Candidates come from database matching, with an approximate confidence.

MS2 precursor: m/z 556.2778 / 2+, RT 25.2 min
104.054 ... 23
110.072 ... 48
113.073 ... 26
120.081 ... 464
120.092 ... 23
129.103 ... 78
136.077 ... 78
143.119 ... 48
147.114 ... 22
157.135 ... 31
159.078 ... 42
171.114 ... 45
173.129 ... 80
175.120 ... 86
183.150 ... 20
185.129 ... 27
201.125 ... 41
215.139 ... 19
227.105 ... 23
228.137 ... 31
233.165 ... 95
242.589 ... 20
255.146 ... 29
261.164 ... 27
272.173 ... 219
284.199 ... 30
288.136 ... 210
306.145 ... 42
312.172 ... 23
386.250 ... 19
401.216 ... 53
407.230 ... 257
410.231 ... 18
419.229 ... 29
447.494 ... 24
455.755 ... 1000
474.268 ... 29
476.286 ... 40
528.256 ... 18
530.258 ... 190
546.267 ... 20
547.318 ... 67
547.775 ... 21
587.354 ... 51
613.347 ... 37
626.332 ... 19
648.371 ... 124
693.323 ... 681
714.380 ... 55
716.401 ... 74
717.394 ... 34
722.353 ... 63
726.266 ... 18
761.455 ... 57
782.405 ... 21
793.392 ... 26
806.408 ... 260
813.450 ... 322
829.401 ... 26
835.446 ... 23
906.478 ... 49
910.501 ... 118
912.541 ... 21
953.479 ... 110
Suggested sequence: GTFLYEEPR
Confidence: high
Formula: C51H74N12O16 | Mass error: +5.8 ppm | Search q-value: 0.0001 | Stretches of unproven order: G1-T2
Fragment matches:
- imm. F, 120.081
- imm. Y, 136.077
- b2, 159.078
- y1, 175.120
- EP internal, 227.105
- y2-NH3, 255.146
- y2, 272.173
- b3-H2O, 288.136
- b3, 306.145
- y3, 401.216
- b4, 419.229
- y4, 530.258
- y5, 693.323
- y6, 806.408
- y7, 953.479
Another precursor seems to contribute: LSPPELVAER (2+, m/z 555.81): b2 201.125, y4 474.268, y5 587.354, y6 716.401, y7 813.450, y8 910.501

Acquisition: Derived from Desulfofundulus sp. TPOSR. Experimental condition: strain: TPOSR (DSM 110707); genome: GCF_011393055.1; material: cells; treatment: lactate (20 mM) as electron donor; time: mid-exponential phase. Cleaved with trypsin. The mass spectrometer used was Orbitrap Exploris 480, with HCD as the fragmentation method.